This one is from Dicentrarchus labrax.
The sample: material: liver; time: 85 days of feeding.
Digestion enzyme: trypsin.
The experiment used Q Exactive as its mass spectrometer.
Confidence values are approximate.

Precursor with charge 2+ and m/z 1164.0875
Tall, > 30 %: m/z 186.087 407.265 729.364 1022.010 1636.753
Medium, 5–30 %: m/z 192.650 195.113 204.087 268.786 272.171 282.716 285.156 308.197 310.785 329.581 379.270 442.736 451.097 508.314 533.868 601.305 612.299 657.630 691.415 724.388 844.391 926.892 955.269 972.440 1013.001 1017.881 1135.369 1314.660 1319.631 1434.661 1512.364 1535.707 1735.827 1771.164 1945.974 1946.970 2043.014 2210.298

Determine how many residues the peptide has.
22 amino acid residues.

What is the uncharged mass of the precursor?
Using (m/z − 1.00728) × 2, the mass is 2326.160 Da.

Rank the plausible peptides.
  GQVPPLVTTDFTVQDQGNASPR (99%)

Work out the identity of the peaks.
b2 186.087
internal-PP 195.113
y2 272.171
b3 285.156
internal-PPL 308.197
internal-VPPL 407.265
internal-PPLVT 508.314
y6 601.305
b7 691.415
y7 729.364
y8 844.391
y9 972.440
y19-18(2+) 1013.001
y19(2+) 1022.010
y12 1319.631
y13 1434.661
y14 1535.707
y15 1636.753
y16 1735.827
y18 1945.974
y18 iso1 1946.970
y19 2043.014

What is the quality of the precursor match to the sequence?
+2.2 ppm, based on a calculated m/z of 1164.0849.